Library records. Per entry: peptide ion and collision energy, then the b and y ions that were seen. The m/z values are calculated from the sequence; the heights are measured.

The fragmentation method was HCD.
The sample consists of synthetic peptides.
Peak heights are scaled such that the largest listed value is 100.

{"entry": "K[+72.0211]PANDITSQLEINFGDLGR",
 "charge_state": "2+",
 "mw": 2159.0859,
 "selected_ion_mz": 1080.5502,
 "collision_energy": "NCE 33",
 "peak_mz": [175.119, 232.140, 298.176, 345.224, 369.213, 460.251, 483.256, 517.273, 598.283, 664.341, 711.367, 778.384, 812.415, 891.468, 899.447, 980.492, 1020.511, 1027.505, 1133.595, 1140.589, 1261.654, 1269.632, 1348.686, 1382.716, 1449.733, 1562.817, 1677.844, 1791.887, 1862.924, 1959.977],
 "int": [13, 17, 29, 86, 71, 8, 34, 27, 45, 23, 15, 58, 5, 43, 2, 6, 49, 5, 46, 3, 24, 6, 67, 2, 100, 31, 22, 16, 15, 5],
 "ion": ["y1+", "y2+", "b2+", "y3+", "b3+", "y4+", "b4+", "y5+", "b5+", "y6+", "b6+", "y7+", "b7+", "y8+", "b8+", "y18++", "y9+", "b9+", "y10+", "b10+", "y11+", "b11+", "y12+", "b12+", "y13+", "y14+", "y15+", "y16+", "y17+", "y18+"]}

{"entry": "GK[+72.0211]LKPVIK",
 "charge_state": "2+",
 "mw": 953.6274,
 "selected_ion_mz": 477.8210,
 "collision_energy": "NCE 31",
 "peak_mz": [147.113, 250.166, 258.145, 260.197, 298.692, 348.226, 349.252, 359.265, 371.229, 404.768, 449.310, 456.318, 499.324, 584.413, 596.377, 695.445, 697.497, 808.529, 897.613],
 "int": [100, 1, 85, 23, 4, 5, 3, 3, 36, 1, 14, 44, 4, 29, 3, 52, 57, 32, 1],
 "ion": ["y1+", "b4++", "b2+", "y2+", "b5++", "b6++", "y6++", "y3+", "b3+", "b7++", "y7++", "y4+", "b4+", "y5+", "b5+", "b6+", "y6+", "b7+", "y7+"]}

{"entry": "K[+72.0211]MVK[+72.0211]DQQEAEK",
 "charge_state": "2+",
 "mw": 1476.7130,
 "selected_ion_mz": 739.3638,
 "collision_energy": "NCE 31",
 "peak_mz": [147.113, 276.155, 332.164, 347.193, 431.232, 476.235, 501.750, 573.786, 604.294, 631.348, 639.306, 732.352, 847.379, 1047.495, 1146.564, 1277.604, 1331.615],
 "int": [100, 41, 56, 16, 40, 5, 6, 4, 7, 4, 26, 18, 42, 43, 89, 30, 2],
 "ion": ["y1+", "y2+", "b2+", "y3+", "b3+", "y4+", "b7++", "y9++", "y5+", "b4+", "y10++", "y6+", "y7+", "y8+", "y9+", "y10+", "b10+"]}

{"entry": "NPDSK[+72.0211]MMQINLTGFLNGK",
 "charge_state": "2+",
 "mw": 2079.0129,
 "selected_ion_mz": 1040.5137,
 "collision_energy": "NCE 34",
 "peak_mz": [147.113, 204.134, 212.103, 318.177, 327.130, 414.162, 431.261, 614.278, 616.276, 635.351, 736.399, 963.526, 1076.610, 1117.502],
 "int": [54, 33, 66, 100, 23, 28, 59, 30, 30, 54, 58, 52, 39, 32],
 "ion": ["y1+", "y2+", "b2+", "y3+", "b3+", "b4+", "y4+", "b5+", "b10++", "y6+", "y7+", "y9+", "y10+", "b9+"]}

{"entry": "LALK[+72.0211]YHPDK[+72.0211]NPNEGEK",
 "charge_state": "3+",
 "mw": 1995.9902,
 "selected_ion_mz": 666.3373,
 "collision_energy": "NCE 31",
 "peak_mz": [147.113, 185.128, 276.155, 298.213, 333.177, 337.161, 462.219, 494.241, 498.329, 576.262, 600.281, 605.827, 668.810, 673.315, 750.342, 787.358, 798.451, 850.400, 861.428, 906.942, 942.460, 987.474, 1102.501, 1199.554, 1336.613, 1499.676],
 "int": [22, 100, 4, 5, 19, 19, 10, 3, 5, 10, 26, 1, 26, 39, 11, 13, 1, 58, 1, 90, 49, 14, 7, 81, 9, 5],
 "ion": ["y1+", "b2+", "y2+", "b3+", "y3+", "y6++", "y4+", "y8++", "b4+", "y5+", "y10++", "b9++", "y11++", "y6+", "y12++", "y7+", "b6+", "y13++", "b14++", "y14++", "y15++", "y8+", "y9+", "y10+", "y11+", "y12+"]}

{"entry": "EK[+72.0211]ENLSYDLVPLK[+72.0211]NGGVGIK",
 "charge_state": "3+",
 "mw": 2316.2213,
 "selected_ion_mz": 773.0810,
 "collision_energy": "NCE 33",
 "peak_mz": [147.113, 260.197, 317.218, 330.166, 387.187, 416.287, 459.209, 473.308, 527.816, 530.330, 573.251, 644.373, 686.336, 773.368, 844.489, 936.431, 957.573, 1051.458, 1054.625, 1153.694, 1164.542],
 "int": [9, 3, 6, 7, 4, 3, 4, 2, 41, 7, 5, 13, 17, 12, 15, 2, 7, 23, 100, 3, 6],
 "ion": ["y1+", "y2+", "y3+", "b2+", "b6++", "y4+", "b3+", "y5+", "y10++", "y6+", "b4+", "y7+", "b5+", "b6+", "y8+", "b7+", "y9+", "b8+", "y10+", "y11+", "b9+"]}

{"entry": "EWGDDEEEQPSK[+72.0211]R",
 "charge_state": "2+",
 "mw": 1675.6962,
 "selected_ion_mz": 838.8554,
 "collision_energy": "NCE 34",
 "peak_mz": [175.119, 559.320, 687.378, 816.421, 945.464, 1074.506, 1189.533, 1304.560, 1361.582],
 "int": [48, 100, 26, 34, 18, 22, 10, 9, 38],
 "ion": ["y1+", "y4+", "y5+", "y6+", "y7+", "y8+", "y9+", "y10+", "y11+"]}

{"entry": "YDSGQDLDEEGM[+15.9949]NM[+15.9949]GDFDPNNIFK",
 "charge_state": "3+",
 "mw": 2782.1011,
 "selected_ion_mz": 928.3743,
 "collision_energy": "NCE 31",
 "peak_mz": [147.113, 204.136, 261.158, 279.098, 294.181, 366.130, 407.265, 423.151, 521.308, 551.210, 555.267, 666.237, 732.404, 779.321, 816.345, 847.431, 894.348, 994.499, 1109.526, 1166.548, 1209.454, 1356.490, 1427.626],
 "int": [72, 93, 2, 21, 42, 52, 10, 17, 12, 18, 15, 4, 100, 7, 26, 21, 5, 19, 12, 57, 2, 5, 2],
 "ion": ["y1+", "y3++", "y4++", "b2+", "y2+", "b3+", "y3+", "b4+", "y4+", "b5+", "y9++", "b6+", "y6+", "b7+", "y14++", "y7+", "b8+", "y8+", "y9+", "y10+", "b11+", "b12+", "y12+"]}

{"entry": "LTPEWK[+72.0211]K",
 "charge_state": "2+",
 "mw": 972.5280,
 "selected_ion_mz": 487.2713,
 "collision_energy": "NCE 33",
 "peak_mz": [147.113, 215.139, 347.229, 380.205, 430.729, 533.308, 662.351, 759.404, 860.451],
 "int": [7, 21, 26, 100, 2, 43, 33, 67, 2],
 "ion": ["y1+", "b2+", "y2+", "y5++", "y6++", "y3+", "y4+", "y5+", "y6+"]}

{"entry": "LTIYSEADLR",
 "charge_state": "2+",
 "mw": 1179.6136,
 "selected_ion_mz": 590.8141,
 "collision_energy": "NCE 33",
 "peak_mz": [175.119, 215.139, 288.203, 328.223, 403.230, 427.206, 474.267, 534.272, 603.310, 690.342, 853.405, 966.489, 1067.537],
 "int": [23, 31, 58, 1, 3, 1, 10, 1, 11, 69, 100, 50, 18],
 "ion": ["y1+", "b2+", "y2+", "b3+", "y3+", "y7++", "y4+", "y9++", "y5+", "y6+", "y7+", "y8+", "y9+"]}

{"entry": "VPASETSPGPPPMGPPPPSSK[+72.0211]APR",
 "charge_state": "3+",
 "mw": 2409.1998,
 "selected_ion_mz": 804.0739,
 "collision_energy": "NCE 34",
 "peak_mz": [175.119, 272.172, 407.725, 456.251, 504.777, 553.304, 744.387, 814.442, 826.394, 911.495, 1008.547, 1105.600, 1162.621, 1293.662, 1390.715],
 "int": [49, 22, 15, 44, 31, 58, 25, 35, 25, 80, 100, 44, 34, 16, 22],
 "ion": ["y1+", "y2+", "y7++", "y8++", "y9++", "y10++", "y14++", "y7+", "b9+", "y8+", "y9+", "y10+", "y11+", "y12+", "y13+"]}